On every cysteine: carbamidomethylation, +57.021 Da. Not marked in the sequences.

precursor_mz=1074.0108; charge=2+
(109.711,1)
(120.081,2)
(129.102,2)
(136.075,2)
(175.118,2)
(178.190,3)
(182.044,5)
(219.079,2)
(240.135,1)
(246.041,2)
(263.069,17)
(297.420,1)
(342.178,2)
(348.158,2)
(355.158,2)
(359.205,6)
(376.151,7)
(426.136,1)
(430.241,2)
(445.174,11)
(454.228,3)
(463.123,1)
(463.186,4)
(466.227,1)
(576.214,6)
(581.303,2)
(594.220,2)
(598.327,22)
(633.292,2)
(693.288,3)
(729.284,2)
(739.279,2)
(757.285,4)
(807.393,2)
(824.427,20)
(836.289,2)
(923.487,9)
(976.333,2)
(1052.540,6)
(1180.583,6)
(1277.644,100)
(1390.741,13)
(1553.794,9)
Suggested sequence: DM(+15.99)ISMYLPGAEVPEPAAPSR [very high, 99%]
Calculated monoisotopic mass: 2146.0075 Da
Precursor error: -0.2 ppm
Cleavages seen: 14 of 19
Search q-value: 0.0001
Precursor neutral mass: 2146.007 Da
Order taken from the database: D1-M2, G9-A10, P13-E14, P15-A16, P18-S19
Explained peaks: 1277.64 -> y13; 598.33 -> y6; 824.43 -> y8; 263.07 -> b2; 1390.74 -> y14; 445.17 -> b4-H2O; 923.49 -> y9; 1553.79 -> y15; 376.15 -> b3; 1052.54 -> y10; 359.21 -> y3; 1180.58 -> y12; 576.21 -> b5-H2O; 757.29 -> b6; 463.19 -> b4; 454.23 -> internal PGAEV; 693.29 -> b6-CH4SO; 739.28 -> b6-H2O; 430.24 -> y4; 348.16 -> a3; 355.16 -> internal PGAE; 219.08 -> internal SM; 136.08 -> Y immonium; 175.12 -> y1; 807.39 -> y8-NH3; 594.22 -> b5; 581.30 -> y6-NH3; 342.18 -> y3-NH3; 240.14 -> internal PAA; 466.23 -> internal PEPAA

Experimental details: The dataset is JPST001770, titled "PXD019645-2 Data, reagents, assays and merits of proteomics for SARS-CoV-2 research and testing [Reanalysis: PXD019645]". The protease used was trypsin. Run on Orbitrap Fusion Lumos.